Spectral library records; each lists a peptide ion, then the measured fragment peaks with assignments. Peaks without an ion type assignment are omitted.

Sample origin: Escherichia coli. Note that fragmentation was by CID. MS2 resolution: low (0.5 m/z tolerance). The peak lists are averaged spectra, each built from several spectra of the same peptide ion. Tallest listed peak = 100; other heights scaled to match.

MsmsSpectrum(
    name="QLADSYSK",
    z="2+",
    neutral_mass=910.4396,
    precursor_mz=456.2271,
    peak_list=[(234.30, 3, "y2"), (411.10, 4, "b4-17"), (412.00, 1, "b4-17 13C"), (447.30, 100, "precursor-18^2"), (484.20, 6, "y4"), (599.30, 3, "y5"), (670.50, 3, "y6")]
)
Estimated confidence: 0.99

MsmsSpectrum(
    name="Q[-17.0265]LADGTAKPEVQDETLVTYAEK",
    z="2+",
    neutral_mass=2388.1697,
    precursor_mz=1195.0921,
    peak_list=[(510.30, 6, "y4"), (551.10, 18, "b6-18"), (569.20, 6, "b6"), (611.30, 19, "y5"), (622.10, 20, "b7-18"), (710.30, 8, "y6"), (711.30, 3, "y6 13C"), (811.50, 4, "y14^2"), (823.30, 5, "y7"), (875.40, 10, "y15^2"), (910.90, 5, "y16^2"), (924.40, 6, "y8"), (981.10, 20, "y18-18^2"), (990.10, 85, "y18^2"), (994.30, 4, "b10"), (1047.40, 4, "y19^2"), (1053.40, 20, "y9"), (1054.50, 10, "y9 13C"), (1093.40, 3, "b11"), (1139.40, 5, "y21^2"), (1168.40, 7, "y10"), (1169.40, 3, "y10 13C"), (1279.50, 5, "y11-17"), (1296.40, 6, "y11"), (1297.50, 3, "y11 13C"), (1336.40, 15, "b13"), (1337.50, 9, "b13 13C"), (1465.40, 3, "b14"), (1548.70, 3, "b15-18"), (1603.60, 5, "y14-18"), (1604.50, 5, "y14-18 13C"), (1621.50, 100, "y14"), (1622.50, 70, "y14 13C")]
)
Estimated confidence: 0.99

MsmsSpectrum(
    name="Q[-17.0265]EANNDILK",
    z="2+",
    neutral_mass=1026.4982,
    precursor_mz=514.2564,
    peak_list=[(241.10, 5, "b2"), (260.20, 21, "y2"), (312.20, 7, "b3"), (373.30, 10, "y3"), (394.20, 28, "y7^2"), (426.20, 14, "b4"), (427.10, 4, "b4 13C"), (488.30, 44, "y4"), (489.40, 11, "y4 13C"), (505.60, 100, "precursor-18^2"), (523.10, 8, "b5-17"), (540.20, 39, "b5"), (585.40, 4, "y5-17"), (602.30, 31, "y5"), (603.40, 14, "y5 13C"), (655.10, 14, "b6"), (656.20, 7, "b6 13C"), (716.50, 27, "y6"), (751.30, 18, "b7-17"), (752.20, 7, "b7-17 13C"), (768.20, 67, "b7"), (769.20, 17, "b7 13C")]
)
Estimated confidence: 0.99